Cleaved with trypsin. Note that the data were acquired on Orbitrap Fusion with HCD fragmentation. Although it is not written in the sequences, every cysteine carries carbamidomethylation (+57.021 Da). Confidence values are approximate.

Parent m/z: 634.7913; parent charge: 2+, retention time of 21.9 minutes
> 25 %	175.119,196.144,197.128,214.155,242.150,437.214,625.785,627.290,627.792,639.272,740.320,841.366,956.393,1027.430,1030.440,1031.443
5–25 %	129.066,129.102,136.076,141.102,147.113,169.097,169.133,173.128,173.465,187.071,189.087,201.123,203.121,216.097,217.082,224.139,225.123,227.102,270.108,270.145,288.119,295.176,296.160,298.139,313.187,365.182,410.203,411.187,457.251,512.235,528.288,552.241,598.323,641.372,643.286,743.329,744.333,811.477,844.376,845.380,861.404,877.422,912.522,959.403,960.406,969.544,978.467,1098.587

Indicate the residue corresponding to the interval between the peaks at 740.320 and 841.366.
The spacing of 101.046 matches threonine (T), whose residue mass is 101.048.

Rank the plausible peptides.
QIADTTSDFDR
ID confidence: 0.99

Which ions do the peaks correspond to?
ion	m/z
y1	175.119
int(AD)	187.071
int(TS)	189.087
a2	214.155
int(DT)	217.082
b2-H2O	224.139
b2-NH3	225.123
b2	242.150
int(ADT-H2O)	270.108
int(ADT)	288.119
b3-H2O	295.176
b3-NH3	296.160
b3	313.187
b4-H2O	410.203
b4-NH3	411.187
y3	437.214
b5-NH3	512.235
y4	552.241
precursor-H2O++	625.785
y5	639.272
y6	740.320
y7	841.366
y8	956.393
y9	1027.430
Likely also present: APEGTGIIAGGPAR, charge 2, m/z 633.84; its peaks: b2 169.097, b3 298.139, y5 457.251, y6 528.288, y7 641.372, y9 811.477, y10 912.522, y11 969.544, y12 1098.587